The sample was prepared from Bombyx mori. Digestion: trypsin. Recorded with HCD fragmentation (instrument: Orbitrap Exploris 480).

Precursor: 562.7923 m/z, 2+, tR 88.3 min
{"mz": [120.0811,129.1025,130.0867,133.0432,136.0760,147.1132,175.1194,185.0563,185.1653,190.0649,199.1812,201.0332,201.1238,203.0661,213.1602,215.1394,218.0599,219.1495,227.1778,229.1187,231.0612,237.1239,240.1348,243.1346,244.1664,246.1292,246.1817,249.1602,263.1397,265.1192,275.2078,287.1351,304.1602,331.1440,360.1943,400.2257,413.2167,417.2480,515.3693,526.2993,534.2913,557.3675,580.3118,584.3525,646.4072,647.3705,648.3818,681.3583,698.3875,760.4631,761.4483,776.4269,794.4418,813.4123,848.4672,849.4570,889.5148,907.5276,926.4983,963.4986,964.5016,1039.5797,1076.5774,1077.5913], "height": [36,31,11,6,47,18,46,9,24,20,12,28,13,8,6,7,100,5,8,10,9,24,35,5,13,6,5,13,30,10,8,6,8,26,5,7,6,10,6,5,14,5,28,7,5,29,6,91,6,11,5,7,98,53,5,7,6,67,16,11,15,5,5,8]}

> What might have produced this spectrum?
GC(cam)LLTYLER
Confidence in the match: high
Alternative assignments: -

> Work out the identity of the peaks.
133.04 -> imm C(cam), 136.08 -> imm Y, 175.12 -> y1, 190.06 -> a2, 199.18 -> int. LL-CO, 215.14 -> int. LT, 218.06 -> b2, 227.18 -> int. LL, 237.12 -> int. TY-CO, 243.13 -> int. LE, 265.12 -> int. TY, 287.14 -> y2-NH3, 304.16 -> y2, 331.14 -> b3, 417.25 -> y3, 580.31 -> y4, 681.36 -> y5, 776.43 -> y6-H2O, 794.44 -> y6, 889.51 -> y7-H2O, 907.53 -> y7

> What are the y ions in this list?
y1, y2, y3, y4, y5, y6 and y7.

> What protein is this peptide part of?
Eukaryotic translation initiation factor 3 subunit C (eIF3-S8, Q0ZB76), residues 415 to 423 (other genes whose proteins hold it: 1).